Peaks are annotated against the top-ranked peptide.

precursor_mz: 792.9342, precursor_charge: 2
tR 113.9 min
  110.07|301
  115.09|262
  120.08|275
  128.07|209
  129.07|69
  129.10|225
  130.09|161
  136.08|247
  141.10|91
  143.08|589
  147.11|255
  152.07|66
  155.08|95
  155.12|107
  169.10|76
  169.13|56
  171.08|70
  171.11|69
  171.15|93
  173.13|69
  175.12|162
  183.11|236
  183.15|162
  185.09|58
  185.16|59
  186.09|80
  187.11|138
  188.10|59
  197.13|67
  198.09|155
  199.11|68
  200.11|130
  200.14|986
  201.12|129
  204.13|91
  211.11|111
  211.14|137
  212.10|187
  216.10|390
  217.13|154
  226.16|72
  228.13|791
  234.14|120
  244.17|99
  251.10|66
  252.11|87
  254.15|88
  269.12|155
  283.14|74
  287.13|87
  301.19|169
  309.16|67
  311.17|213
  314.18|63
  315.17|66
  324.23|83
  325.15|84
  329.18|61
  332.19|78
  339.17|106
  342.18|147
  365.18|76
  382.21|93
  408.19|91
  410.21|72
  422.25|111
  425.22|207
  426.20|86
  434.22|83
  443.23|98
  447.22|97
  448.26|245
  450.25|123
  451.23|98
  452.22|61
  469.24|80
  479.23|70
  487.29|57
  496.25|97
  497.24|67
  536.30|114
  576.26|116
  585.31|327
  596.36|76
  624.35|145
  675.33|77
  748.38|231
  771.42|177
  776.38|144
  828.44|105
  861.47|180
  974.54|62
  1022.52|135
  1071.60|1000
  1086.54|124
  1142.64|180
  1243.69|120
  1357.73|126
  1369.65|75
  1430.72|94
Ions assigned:
y1+ 147.11
y2+ 244.17
y3+ 301.19
y4+ 448.26
y5+ 585.31
y6+ 748.38
y7+ 861.47
y8+ 974.54
y9+ 1071.60
y9++ 536.30
y10+ 1142.64
y11+ 1243.69
y12+ 1357.73
b2+ 228.13
b3+ 342.18
b4+ 443.23
y1-H2O+ 129.10
y1-NH3+ 130.09
y2-H2O+ 226.16
b2-NH3+ 211.11
b3-NH3+ 325.15
b4-H2O+ 425.22
b4-NH3+ 426.20
b5-H2O+ 496.25
b5-NH3+ 497.24
a2+ 200.14
a3+ 314.18
int. AP-CO 141.10
int. GP 155.08
int. AP 169.10
int. PI-CO 183.15
int. NT-CO 188.10
int. NT-H2O 198.09
int. PI 211.14
int. NT 216.10
int. NTA-H2O 269.12
int. NTA 287.13
int. LNT-H2O 311.17
int. PIL 324.23
int. LNT 329.18
int. PILY 487.29
int. PILYH 624.35
int. PILYHF 771.42
imm(H) 110.07
imm(F) 120.08
imm(Y) 136.08
Candidates:
  NLNTAPILYHFGPK [0.99]
Molecular formula: C75H113N19O19 | Calculated mass: 1583.8460 Da | Precursor mass error: +4.9 ppm | Explained intensity: 61% | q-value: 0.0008 | Species: Caenorhabditis elegans | Neutral mass: 1583.854 Da

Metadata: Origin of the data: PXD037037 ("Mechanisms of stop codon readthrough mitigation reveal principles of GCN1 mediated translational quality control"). Species listed for the study: Caenorhabditis elegans and Homo sapiens. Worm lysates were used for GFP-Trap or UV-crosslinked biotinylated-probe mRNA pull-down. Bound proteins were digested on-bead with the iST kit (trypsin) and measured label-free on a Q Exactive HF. Digested with trypsin. These are HCD spectra acquired on Q Exactive HF.